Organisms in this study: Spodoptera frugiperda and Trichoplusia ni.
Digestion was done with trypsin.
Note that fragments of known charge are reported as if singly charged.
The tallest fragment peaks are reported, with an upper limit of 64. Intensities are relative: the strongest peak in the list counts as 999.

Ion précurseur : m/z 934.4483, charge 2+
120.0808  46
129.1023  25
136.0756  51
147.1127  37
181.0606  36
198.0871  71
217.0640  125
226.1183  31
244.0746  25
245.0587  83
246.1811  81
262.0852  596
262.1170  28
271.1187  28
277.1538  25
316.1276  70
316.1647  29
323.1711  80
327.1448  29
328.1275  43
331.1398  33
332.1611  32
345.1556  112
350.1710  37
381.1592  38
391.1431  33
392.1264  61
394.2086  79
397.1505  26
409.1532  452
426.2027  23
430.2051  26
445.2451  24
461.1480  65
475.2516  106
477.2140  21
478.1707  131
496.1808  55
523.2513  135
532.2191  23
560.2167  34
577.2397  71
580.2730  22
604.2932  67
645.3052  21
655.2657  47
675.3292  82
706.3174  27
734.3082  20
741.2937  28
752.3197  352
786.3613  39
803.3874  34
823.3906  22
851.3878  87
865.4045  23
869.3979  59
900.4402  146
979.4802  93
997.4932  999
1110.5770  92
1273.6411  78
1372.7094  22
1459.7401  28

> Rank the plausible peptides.
1. M[+15.9949]NFSVYLPPQAEGGDVK | 99%

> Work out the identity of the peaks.
mz,ion
997.4932,y(10)
262.0852,b(2)
409.1532,b(3)
900.4402,y(9)
523.2513,internal PPQAE
478.1707,b(4)-H2O
345.1556,b(3)-CH4SO
475.2516,y(5)
979.4802,y(10)-H2O
1110.5770,y(11)
245.0587,b(2)-NH3
675.3292,y(7)
246.1811,y(2)
323.1711,internal PPQ
394.2086,internal PPQA
1273.6411,y(12)
198.0871,b(2)-CH4SO
577.2397,b(5)-H2O
604.2932,y(6)
392.1264,b(3)-NH3
496.1808,b(4)
136.0756,immonium Y
120.0808,immonium F
786.3613,y(8)-NH3
381.1592,a(3)
147.1127,y(1)
350.1710,internal SVY
803.3874,y(8)
391.1431,b(3)-H2O
332.1611,internal SVY-H2O
226.1183,internal PQ
1459.7401,y(14)
741.2937,b(6)-NH3
262.1170,internal NF
277.1538,internal YL
244.0746,b(2)-H2O
129.1023,y(1)-H2O
580.2730,internal PPQAEG
1372.7094,y(13)

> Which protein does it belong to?
S-formylglutathione hydrolase (SFRICE_026183, A0A2H1WY20, Spodoptera frugiperda), residues 65 to 81 (not unique: other genes encoding it, 2).